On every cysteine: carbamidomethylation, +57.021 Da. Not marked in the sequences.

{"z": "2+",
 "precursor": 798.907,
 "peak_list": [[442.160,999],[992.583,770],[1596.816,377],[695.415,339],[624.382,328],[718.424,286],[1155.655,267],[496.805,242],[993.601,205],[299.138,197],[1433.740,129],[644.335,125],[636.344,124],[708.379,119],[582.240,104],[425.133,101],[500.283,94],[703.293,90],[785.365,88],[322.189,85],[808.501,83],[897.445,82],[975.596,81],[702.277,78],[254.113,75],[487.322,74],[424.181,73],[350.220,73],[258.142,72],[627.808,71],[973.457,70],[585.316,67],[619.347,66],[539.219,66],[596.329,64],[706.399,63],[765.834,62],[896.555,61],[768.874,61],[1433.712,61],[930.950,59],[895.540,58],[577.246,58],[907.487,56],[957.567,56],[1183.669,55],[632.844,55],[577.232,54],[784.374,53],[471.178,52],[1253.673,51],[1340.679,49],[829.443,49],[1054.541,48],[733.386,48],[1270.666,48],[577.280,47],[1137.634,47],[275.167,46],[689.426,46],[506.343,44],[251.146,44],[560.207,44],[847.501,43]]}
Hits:
1) YYDYPSIAHLVQK (high)
Modified residues: none
Calculated monoisotopic mass: 1595.7984 Da
Explained intensity: 53%
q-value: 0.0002
Protein match: Integrin beta-1 (ITGB1, P05556)
Protein's organism: Homo sapiens
Measured neutral mass: 1595.799 Da
Peptide ends: one end was not made by the enzyme
Annotated peaks:
* 258.142 = y2-NH3
* 275.167 = y2
* 299.138 = a2
* 322.189 = internal-IAH
* 350.220 = internal-HLV
* 442.160 = b3
* 487.322 = y4
* 496.805 = y9++
* 624.382 = y5
* 695.415 = y6
* 702.277 = b5
* 708.379 = y12-H2O++
* 808.501 = y7
* 895.540 = y8
* 992.583 = y9
* 1137.634 = y10-H2O
* 1155.655 = y10
* 1253.673 = y11-NH3
* 1270.666 = y11
* 1433.740 = y12

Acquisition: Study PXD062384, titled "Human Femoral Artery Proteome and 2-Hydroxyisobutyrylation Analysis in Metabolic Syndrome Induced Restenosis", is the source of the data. Sample origin: Homo sapiens. The proteins were cleaved with trypsin. Which instrument? timsTOF Pro. The software merged each recognised isotope cluster into one peak at charge 1.